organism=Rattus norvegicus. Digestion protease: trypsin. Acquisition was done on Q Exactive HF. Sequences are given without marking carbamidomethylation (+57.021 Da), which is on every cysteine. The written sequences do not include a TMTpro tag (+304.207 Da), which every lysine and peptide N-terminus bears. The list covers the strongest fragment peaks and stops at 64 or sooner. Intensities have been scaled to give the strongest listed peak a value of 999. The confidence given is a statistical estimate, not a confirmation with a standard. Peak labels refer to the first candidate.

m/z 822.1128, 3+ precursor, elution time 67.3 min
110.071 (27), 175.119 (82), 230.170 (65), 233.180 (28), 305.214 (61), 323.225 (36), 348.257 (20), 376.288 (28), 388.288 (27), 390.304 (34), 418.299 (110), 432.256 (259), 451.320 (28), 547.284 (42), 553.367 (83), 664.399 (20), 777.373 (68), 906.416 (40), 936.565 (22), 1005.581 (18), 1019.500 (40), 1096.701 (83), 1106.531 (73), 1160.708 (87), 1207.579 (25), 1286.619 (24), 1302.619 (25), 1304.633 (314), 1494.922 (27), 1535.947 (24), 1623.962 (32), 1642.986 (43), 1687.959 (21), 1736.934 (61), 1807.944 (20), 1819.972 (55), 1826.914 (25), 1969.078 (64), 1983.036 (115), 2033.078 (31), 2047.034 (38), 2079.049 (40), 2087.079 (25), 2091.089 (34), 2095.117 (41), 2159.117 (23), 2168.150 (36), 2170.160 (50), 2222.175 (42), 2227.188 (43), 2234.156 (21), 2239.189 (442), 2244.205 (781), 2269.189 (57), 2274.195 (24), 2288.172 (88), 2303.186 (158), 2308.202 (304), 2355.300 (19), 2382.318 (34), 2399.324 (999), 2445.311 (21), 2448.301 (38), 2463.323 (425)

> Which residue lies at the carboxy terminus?
R (arginine).

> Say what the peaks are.
y1 +R 175.119; y4 +GSI 432.256; y5 +D 547.284; y7 +TE 777.373; y8 +E 906.416; y9 +L 1019.500; y10 +S 1106.531; y11 +T 1207.579; y12 +P 1304.633; y13 +K 1736.934; y15 +YM[+15.9949] 2047.034; b1 +L 418.299; b4 +YM[+15.9949]K 1160.708; b9 1687.959; b12 +TED 2033.078; y12-H2O 1286.619; y14-CH4SO 1819.972; y15-CH4SO 1983.036; b3-CH4SO 664.399; b4-CH4SO 1096.701; b8-CH4SO 1494.922; b9-CH4SO 1623.962; b12-CH4SO 1969.078; b14-H2O 2159.117; a1 390.304; a2 553.367; intact tag 305.214

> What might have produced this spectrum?
LYM[+15.9949]KPTSLETEDGSIR
Est. probability: 99%

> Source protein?
Elongator complex protein 2 (Elp2, Q496Z0), residues 238 to 253.

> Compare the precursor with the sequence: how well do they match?
Error in ppm: -0.4 (calculated m/z 822.1132).

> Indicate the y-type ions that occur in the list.
y1, y4, y5, y7, y8, y9, y10, y11, y12, y13 and y15.

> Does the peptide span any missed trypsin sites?
Count: 0.